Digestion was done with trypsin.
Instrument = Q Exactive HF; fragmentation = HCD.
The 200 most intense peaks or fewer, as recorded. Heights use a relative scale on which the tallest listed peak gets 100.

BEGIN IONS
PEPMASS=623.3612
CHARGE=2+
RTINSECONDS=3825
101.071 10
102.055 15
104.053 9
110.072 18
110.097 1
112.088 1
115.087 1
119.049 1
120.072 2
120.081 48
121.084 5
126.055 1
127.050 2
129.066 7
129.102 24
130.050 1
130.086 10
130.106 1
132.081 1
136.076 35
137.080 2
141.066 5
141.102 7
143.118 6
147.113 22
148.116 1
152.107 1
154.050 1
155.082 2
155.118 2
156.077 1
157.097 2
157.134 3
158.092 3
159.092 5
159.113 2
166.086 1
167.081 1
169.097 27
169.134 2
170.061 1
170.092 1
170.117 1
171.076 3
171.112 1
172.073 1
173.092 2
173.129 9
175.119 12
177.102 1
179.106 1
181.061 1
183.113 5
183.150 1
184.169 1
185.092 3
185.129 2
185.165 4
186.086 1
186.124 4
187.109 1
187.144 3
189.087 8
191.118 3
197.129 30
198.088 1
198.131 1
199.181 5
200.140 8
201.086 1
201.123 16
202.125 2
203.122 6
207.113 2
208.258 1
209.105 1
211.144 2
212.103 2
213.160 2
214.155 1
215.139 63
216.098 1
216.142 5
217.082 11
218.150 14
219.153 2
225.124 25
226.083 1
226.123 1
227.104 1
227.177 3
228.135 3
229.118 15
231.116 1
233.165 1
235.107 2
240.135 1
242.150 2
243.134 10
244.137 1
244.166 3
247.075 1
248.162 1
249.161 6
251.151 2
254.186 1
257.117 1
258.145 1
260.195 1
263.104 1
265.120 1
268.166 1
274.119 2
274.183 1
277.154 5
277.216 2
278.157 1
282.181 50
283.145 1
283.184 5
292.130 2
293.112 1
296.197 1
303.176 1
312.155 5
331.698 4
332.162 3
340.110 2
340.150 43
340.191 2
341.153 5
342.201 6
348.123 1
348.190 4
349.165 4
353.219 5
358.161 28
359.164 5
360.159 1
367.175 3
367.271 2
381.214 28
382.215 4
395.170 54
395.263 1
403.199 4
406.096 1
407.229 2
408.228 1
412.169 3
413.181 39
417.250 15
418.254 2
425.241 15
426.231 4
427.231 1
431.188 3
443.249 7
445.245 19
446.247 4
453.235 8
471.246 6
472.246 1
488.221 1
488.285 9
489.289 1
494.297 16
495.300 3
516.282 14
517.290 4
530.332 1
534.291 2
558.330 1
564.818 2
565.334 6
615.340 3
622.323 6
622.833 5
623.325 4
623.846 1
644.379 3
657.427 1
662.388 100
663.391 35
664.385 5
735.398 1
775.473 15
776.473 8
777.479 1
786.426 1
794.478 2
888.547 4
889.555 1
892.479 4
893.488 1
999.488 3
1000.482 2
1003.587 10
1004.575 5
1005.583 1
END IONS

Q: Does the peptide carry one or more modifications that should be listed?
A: No.

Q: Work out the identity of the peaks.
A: 147.113 y1; 218.150 y2; 381.214 y3; 494.297 y4; 565.334 y5; 662.388 y6; 331.698 y6^2+; 775.473 y7; 1003.587 y9; 243.134 b2; 358.161 b3; 471.246 b4; 129.102 y1-H2O; 130.086 y1-NH3; 200.140 y2-H2O; 201.123 y2-NH3; 225.124 b2-H2O; 340.150 b3-H2O; 453.235 b4-H2O; 102.055 a1; 215.139 a2; 443.249 a4; 141.102 internal PA-CO; 157.134 internal AL-CO; 169.097 internal PA; 183.150 internal IP-CO; 185.129 internal AL; 199.181 internal LI-CO; 207.113 internal YA-CO; 211.144 internal IP; 227.177 internal LI; 229.118 internal LD; 235.107 internal YA; 249.161 internal LY-CO; 277.154 internal LY; 282.181 internal IPA; 342.201 internal LDL; 348.190 internal ALY; 395.263 internal LIPA; 445.245 internal PALY; 516.282 internal PALYA; 136.076 imm. Y; 130.106 y1-H2O M+1; 137.080 imm. Y M+1; 148.116 y1 M+1; 202.125 y2-NH3 M+1; 216.142 a2 M+1; 219.153 y2 M+1; 244.137 b2 M+1; 278.157 internal LY M+1; 283.184 internal IPA M+1; 341.153 b3-H2O M+1; 359.164 b3 M+1; 382.215 y3 M+1; 446.247 internal PALY M+1; 472.246 b4 M+1; 495.300 y4 M+1; 517.290 internal PALYA M+1; 663.391 y6 M+1; 776.473 y7 M+1; 777.479 y7 M+2

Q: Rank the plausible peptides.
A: ELDLIPALYAK - near certain, 99%